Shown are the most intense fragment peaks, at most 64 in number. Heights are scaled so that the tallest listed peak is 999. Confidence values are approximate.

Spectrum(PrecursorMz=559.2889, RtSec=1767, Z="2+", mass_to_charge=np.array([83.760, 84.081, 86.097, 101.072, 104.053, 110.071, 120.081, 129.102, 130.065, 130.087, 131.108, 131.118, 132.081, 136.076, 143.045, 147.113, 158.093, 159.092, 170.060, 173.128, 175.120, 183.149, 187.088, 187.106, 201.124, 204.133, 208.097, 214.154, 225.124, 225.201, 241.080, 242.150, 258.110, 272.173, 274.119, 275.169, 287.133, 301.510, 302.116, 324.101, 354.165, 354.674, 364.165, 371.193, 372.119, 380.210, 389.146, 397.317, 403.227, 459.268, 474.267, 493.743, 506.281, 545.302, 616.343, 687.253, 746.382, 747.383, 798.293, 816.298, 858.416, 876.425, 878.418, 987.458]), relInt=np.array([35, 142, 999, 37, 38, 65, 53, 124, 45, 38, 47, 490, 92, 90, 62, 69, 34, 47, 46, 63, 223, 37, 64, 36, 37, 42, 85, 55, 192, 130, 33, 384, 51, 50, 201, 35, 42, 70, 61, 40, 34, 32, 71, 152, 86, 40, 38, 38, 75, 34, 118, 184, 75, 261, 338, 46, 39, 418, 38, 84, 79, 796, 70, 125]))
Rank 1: LQEMAAAVER
Certainty: 99%
Alternative assignments: -
Calculated monoisotopic mass: 1116.5597 Da; Precursor mass error: +3.1 ppm; Matched intensity: 60%; Bonds covered: 7 of 9; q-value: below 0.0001; Protein: MerR family transcriptional regulator (OGH68_20370, A0ABY6ICW9); Taxon: Streptomyces peucetius; Observed mass: 1116.563 Da
Annotated peaks: 86.097 immonium L/I, 101.072 immonium Q, 104.053 immonium M, 158.093 y1-17, 175.120 y1, 214.154 a2, 225.124 b2-17, 242.150 b2, 258.110 QE internal, 287.133 y2-17, 354.165 b3-17, 371.193 b3, 403.227 y3, 474.267 y4, 493.743 y9-18^2, 545.302 y5, 616.343 y6, 747.383 y7, 858.416 y8-18, 876.425 y8, 987.458 y9-17

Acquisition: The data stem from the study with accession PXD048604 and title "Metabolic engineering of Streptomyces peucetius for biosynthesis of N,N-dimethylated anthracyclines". Sample species: Streptomyces peucetius subsp. caesius. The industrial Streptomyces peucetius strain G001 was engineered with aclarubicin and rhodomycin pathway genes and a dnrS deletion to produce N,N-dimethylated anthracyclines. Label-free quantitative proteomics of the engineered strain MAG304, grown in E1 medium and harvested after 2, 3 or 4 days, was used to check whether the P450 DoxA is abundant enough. The proteins underwent trypsin digestion. Measured on Q Exactive HF (HCD).